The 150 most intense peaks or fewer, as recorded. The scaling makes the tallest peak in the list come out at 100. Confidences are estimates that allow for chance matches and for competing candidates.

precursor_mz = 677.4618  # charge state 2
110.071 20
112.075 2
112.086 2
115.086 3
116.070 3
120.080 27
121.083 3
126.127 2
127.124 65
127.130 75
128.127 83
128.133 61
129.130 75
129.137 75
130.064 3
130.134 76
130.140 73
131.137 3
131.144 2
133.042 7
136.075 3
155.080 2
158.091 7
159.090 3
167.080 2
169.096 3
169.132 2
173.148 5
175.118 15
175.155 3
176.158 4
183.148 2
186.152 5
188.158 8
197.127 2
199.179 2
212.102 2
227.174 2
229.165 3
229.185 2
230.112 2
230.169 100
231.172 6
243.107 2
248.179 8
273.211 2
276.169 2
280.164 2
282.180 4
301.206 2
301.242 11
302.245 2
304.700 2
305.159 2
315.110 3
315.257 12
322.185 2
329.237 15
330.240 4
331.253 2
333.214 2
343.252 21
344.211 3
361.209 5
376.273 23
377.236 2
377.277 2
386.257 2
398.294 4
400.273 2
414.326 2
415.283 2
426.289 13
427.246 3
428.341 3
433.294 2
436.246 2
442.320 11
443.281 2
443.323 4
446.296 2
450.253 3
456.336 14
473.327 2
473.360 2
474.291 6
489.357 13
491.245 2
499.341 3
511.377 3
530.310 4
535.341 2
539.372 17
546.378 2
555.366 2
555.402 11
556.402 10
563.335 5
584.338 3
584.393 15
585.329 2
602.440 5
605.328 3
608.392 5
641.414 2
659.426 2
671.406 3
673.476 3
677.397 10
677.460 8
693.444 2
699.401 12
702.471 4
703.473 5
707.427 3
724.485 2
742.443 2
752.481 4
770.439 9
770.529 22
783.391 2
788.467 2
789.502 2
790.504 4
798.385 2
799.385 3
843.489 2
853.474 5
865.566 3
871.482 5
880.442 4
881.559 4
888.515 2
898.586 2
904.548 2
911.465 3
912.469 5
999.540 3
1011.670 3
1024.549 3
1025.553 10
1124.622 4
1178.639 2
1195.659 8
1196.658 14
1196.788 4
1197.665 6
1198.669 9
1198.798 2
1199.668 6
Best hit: [+229.1629]-LLQPALLK[+229.1629]
P(correct): 0.99
Modifications: a TMT 6/10/11-plex tag on the N-terminus and a TMT 6/10/11-plex tag on K8; Calculated monoisotopic mass: 1352.9161 Da; Explained intensity: 62%; Observed mass: 1352.909 Da; Order not fixed by the main ion series: none
What each peak is: 126.127: reporter, 127.124: reporter, 127.130: reporter, 128.127: reporter, 128.133: reporter, 129.130: reporter, 129.137: reporter, 130.134: reporter, 130.140: reporter, 131.137: reporter, 131.144: reporter, 230.169: whole tag, 231.172: whole tag isotope, 282.180: int PAL, 315.257: a1, 343.252: b1, 376.273: y1, 377.277: y1 isotope, 428.341: a2, 456.336: b2, 489.357: y2, 584.393: b3, 602.440: y3, 673.476: y4, 677.460: precursor²⁺, 724.485: a5, 752.481: b5, 770.529: y5, 865.566: b6, 881.559: y6-NH3, 898.586: y6, 1011.670: y7

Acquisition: Peptides were generated by digestion with trypsin. Frag. method: HCD.